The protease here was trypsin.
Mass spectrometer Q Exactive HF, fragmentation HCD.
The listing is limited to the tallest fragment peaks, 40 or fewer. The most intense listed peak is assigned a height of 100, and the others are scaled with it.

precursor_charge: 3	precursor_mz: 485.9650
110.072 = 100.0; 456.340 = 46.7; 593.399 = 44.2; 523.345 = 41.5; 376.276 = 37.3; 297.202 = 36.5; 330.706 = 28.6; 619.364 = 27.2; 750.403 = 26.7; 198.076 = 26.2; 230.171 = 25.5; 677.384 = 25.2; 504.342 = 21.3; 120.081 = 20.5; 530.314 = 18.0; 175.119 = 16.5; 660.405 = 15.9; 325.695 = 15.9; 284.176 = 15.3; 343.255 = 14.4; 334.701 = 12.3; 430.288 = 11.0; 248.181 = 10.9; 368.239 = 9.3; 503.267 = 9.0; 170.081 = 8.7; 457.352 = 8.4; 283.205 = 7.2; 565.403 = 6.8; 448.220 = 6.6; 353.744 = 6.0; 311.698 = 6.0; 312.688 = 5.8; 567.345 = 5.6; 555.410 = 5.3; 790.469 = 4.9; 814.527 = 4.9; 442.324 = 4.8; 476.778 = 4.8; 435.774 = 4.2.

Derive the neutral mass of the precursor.
Using (m/z − 1.00728) × 3, the mass is 1454.873 Da.

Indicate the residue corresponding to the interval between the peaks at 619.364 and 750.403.
The residue mass of methionine (M) is 131.040, which matches the gap of 131.039.

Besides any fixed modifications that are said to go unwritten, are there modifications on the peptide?
Yes. Modification(s): a TMT 6/10/11-plex tag on the N-terminus and a TMT 6/10/11-plex tag on K8.

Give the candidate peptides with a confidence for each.
[TMT6plex]-LIHIMDQK[TMT6plex]
ID confidence: 99%

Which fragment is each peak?
376.276  y1 +K[TMT6plex]
619.364  y3 +DQ
750.403  y4 +M
343.255  b1 +[TMT6plex]-L
456.340  b2 +I
593.399  b3 +H
297.202  b3^2+
353.744  b4^2+ +I
476.778  b6^2+ +MD
565.403  a3
110.072  immonium H
230.171  tag ion

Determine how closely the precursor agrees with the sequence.
The deviation from the calculated m/z of 485.9634 is +3.2 ppm.

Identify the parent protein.
ATP-dependent RNA helicase DDX42 (Ddx42, A0A8I5ZLP6), residues 366 to 373.